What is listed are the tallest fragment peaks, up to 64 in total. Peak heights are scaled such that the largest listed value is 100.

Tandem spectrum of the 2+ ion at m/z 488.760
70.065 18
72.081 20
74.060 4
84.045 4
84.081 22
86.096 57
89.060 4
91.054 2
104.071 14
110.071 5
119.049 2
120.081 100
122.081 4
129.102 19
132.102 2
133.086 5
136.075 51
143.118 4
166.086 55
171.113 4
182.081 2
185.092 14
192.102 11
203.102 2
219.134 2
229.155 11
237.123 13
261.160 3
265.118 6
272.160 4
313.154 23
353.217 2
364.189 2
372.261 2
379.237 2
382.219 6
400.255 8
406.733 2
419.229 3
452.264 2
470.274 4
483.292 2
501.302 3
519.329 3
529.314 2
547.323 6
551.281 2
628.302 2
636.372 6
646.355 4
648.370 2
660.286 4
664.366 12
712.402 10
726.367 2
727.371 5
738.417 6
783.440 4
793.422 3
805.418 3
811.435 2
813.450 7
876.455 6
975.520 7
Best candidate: YTKTGIFF
Confidence: firm
Elemental formula: C49H69N9O12; Theoretical neutral mass: 975.5066 Da; Explained intensity: 65%; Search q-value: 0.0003; Taxon: Homo sapiens; Precursor neutral mass: 975.505 Da
Annotation: 74.060 [Imm-T], 84.081 [Imm-K-17], 86.096 [Imm-L/I], 120.081 [Imm-F], 136.075 [Imm-Y], 143.118 [int. GI-28], 166.086 [y1], 171.113 [int. GI], 237.123 [a2], 261.160 [int. IF], 265.118 [b2], 272.160 [int. TGI], 313.154 [y2], 400.255 [int. KTGI], 419.229 [int. TGIF], 551.281 [b5], 636.372 [a6], 646.355 [b6-18], 664.366 [b6], 712.402 [y6], 783.440 [a7], 793.422 [b7-18], 811.435 [b7], 813.450 [y7]

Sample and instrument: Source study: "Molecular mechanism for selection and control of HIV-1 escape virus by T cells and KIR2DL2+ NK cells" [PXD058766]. Species in the dataset: Homo sapiens and Human immunodeficiency virus 1. The sample: strain: CD4.221-C*12:02; material: B lymphoblastoid cells; treatment: HIV-1 NL4-3 PolV472A infection; genotype: virus Pol V472A mutant; time: 3 days post infection; extract: HLA class I peptides (W6/32 immunoprecipitation); fraction: even fraction pool. Digestion: none; peptides measured without protease treatment. Instrument for these spectra: Q Exactive HF.